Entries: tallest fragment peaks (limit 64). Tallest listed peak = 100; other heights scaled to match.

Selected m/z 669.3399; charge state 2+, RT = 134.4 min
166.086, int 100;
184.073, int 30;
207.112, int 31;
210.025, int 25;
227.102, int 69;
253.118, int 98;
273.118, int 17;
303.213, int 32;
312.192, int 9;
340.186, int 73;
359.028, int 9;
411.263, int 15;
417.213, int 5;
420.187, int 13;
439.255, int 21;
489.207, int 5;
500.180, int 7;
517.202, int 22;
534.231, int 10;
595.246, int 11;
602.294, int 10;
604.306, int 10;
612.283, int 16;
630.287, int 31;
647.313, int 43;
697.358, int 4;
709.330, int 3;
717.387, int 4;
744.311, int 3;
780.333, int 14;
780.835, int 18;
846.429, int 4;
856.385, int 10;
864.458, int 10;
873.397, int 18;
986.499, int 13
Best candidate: SGQFNLPEIVSF
How sure: very high, 99%
Modifications: none
Monoisotopic mass: 1336.6663 Da
Backbone bonds with an ion: 7 of 11
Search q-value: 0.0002
Measured neutral mass: 1336.665 Da
Cleavage: one end was not made by the enzyme
Stretches of unproven order: S1-Q3, P7-I9
Assignments: y1 (166.086), y2 (253.118), b3 (273.118), b4 (420.187), b5 (534.231), b6 (647.313), b9 (986.499), b5-17 (517.202), b6-17 (630.287), b8-17 (856.385), internal-PE (227.102), internal-LPE (340.186), internal-PEIV (439.255)

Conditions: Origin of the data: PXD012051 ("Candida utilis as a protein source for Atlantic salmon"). This sample is of Salmo salar origin. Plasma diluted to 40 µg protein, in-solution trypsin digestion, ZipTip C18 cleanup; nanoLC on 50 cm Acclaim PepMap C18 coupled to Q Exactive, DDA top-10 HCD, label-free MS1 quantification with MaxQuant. Sample conditions: material: blood plasma. Proteins were digested with trypsin. Acquisition was done on Q Exactive.